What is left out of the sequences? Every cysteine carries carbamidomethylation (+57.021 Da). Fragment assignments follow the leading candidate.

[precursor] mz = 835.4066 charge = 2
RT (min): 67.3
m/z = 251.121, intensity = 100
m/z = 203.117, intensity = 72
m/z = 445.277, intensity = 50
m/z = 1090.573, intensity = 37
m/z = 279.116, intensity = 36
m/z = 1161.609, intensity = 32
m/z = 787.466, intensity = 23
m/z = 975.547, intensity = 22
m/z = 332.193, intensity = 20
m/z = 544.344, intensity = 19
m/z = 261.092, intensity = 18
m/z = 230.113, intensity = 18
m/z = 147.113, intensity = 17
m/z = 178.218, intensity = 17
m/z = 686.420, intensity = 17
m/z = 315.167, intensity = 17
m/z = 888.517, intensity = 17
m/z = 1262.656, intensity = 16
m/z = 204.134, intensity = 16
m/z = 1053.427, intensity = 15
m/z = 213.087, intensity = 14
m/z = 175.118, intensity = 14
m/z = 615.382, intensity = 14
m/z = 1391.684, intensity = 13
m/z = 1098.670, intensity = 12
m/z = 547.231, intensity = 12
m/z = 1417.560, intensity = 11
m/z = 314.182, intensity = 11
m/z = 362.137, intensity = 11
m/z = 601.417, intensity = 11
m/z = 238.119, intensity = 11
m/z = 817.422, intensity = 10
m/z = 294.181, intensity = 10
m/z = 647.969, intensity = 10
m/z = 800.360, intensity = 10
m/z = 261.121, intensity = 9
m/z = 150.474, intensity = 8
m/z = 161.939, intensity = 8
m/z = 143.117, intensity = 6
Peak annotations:
- 147.11: y1 +K
- 204.13: y2 +G
- 332.19: y3 +Q
- 445.28: y4 +L
- 544.34: y5 +V
- 615.38: y6 +A
- 686.42: y7 +A
- 787.47: y8 +T
- 888.52: y9 +T
- 975.55: y10 +S
- 1090.57: y11 +D
- 1161.61: y12 +A
- 1262.66: y13 +T
- 279.12: b2 +FM
- 314.18: y3-H2O
- 315.17: y3-NH3
- 251.12: a2
- 261.09: internal ME
- 362.14: internal MET
Interpretation: FMETADSTTAAVLQGK
Conf.: 99%
Calculated mass: 1668.8029 Da
Mass error: -2.5 ppm
Source protein: Microtubule-actin cross-linking factor 1, isoforms 1/2/3/4/5 (MACF1, Q9UPN3)
Protein positions: 4179-4194
Observed mass: 1668.799 Da

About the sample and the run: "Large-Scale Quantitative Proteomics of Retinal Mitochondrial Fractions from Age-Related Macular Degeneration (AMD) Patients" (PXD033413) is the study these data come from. Organism: Homo sapiens. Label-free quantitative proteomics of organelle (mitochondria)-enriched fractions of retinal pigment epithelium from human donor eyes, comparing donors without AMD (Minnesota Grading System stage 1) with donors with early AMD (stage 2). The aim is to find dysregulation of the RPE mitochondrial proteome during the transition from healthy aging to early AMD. Sample conditions: material: retinal pigment epithelium, organelle-enriched fraction; clinical group: no AMD (Minnesota Grading System stage 1). The peptides result from digestion with trypsin. Instrument | Orbitrap Fusion Lumos.